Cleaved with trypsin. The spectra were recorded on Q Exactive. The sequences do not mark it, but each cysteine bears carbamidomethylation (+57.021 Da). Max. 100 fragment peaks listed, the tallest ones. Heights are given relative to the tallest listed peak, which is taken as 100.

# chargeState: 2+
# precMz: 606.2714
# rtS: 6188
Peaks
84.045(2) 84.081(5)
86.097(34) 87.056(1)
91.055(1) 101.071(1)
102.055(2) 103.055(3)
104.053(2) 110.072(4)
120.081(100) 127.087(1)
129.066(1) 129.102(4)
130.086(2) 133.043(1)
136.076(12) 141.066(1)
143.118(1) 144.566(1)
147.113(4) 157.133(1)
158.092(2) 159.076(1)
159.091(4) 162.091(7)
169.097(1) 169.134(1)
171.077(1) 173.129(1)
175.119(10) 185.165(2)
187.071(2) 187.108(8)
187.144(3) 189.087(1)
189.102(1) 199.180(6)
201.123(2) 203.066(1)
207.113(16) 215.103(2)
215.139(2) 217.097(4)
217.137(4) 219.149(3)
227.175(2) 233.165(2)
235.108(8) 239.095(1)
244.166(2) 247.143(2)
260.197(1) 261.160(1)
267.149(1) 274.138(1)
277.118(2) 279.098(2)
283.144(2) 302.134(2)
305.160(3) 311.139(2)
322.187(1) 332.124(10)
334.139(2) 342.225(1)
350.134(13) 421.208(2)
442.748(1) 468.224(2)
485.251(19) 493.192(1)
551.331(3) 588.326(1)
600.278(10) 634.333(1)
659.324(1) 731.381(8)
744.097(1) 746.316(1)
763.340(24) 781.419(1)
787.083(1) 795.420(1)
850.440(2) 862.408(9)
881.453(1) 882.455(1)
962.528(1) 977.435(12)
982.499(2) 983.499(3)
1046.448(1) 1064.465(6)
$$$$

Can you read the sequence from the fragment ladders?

Since the precursor at m/z 606.2714 has charge 2+, its neutral mass is 1210.528 Da.

y series | from C-terminus | start H2O + H+ (19.018):
y1 175.119: +156.101 = R
y2 322.187: +147.068 = F
y3 485.251: +163.064 = Y
y4 600.278: +115.027 = D
y5 763.340: +163.062 = Y
y6 862.408: +99.068 = V
y7 977.435: +115.027 = D
y8 1064.465: +87.030 = S
Remainder from the last y ion to MH+: 147.07 = F

b ladder, starting at 1.007 for a proton, read from the N-terminus:
b2 235.108: +234.101 = a gap, perhaps A + Y, or F + S, or H + P
b3 350.134: +115.026 = D

With a calculated mass of 1210.529 Da, FSDVYDYFR is the matched peptide.

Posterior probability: 99%
Matched peaks:
  120.08 imm(F)
  763.34 y5+
  485.25 y3+
  207.11 a2+
  350.13 b3+
  136.08 imm(Y)
  977.44 y7+
  332.12 b3-H2O+
  175.12 y1+
  600.28 y4+
  862.41 y6+
  235.11 b2+
  187.11 internal DV-CO
  1064.47 y8+
  217.10 b2-H2O+
  305.16 y2-NH3+
  468.22 y3-NH3+
  215.10 internal DV
  279.10 internal YD
  311.14 internal YF
  158.09 y1-NH3+
  283.14 internal YF-CO
  302.13 internal SDV
  746.32 y5-NH3+
  322.19 y2+
  493.19 internal DVYD
  1046.45 y8-H2O+
  203.07 internal SD